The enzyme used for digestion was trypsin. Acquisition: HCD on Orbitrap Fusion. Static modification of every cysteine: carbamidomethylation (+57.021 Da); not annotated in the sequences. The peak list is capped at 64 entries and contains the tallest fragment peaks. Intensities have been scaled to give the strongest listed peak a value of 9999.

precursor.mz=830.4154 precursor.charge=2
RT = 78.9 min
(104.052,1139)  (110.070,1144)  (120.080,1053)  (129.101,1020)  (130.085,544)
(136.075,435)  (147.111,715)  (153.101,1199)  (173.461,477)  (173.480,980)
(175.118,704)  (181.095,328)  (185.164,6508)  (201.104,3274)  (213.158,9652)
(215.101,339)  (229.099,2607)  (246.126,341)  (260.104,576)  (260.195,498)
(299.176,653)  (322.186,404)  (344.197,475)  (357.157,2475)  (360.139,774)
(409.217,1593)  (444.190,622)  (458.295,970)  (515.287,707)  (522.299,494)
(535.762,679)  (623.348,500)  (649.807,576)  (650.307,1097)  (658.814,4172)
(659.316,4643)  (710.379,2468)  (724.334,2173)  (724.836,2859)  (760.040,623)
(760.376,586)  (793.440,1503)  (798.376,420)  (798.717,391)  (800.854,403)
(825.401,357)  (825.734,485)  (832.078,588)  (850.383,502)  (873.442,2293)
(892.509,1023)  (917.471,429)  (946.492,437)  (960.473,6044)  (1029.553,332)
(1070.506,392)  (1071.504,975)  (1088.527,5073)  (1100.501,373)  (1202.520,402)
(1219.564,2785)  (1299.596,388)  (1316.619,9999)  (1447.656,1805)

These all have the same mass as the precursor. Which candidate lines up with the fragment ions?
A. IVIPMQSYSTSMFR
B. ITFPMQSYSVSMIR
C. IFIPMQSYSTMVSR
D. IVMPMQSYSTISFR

Candidate D. Ion types: b and y; matched: 5 for A, 3 for B, 2 for C and 16 for D.

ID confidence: 99%
Assigned peaks:
1316.619,y11
213.158,b2
185.164,a2
960.473,y8
1088.527,y9
659.316,y11 2+ 13C
658.814,y11 2+
201.104,internal-MP-CO
724.836,y12 2+ 13C
1219.564,y10
229.099,internal-MP
357.157,internal-PMQ
710.379,y6
873.442,y7
724.334,y12 2+
1447.656,y12
409.217,y3
104.052,immonium M
650.307,y11-NH3 2+
120.080,immonium F
1071.504,y9-NH3
360.139,internal-MPM
175.118,y1
535.762,y9-H2O 2+
444.190,internal-PMQS
649.807,y11-H2O 2+
260.104,internal-MQ
623.348,y5
522.299,y4
344.197,b3
136.075,immonium Y
322.186,y2
1299.596,y11-NH3
Probable second peptide in the scan: VDGEEEKELASEFHVTSFPTLK (3+), giving y1 147.111, b2 215.101, y2 260.195, y4 458.295, y7 793.440, y8 892.509, b10 1100.501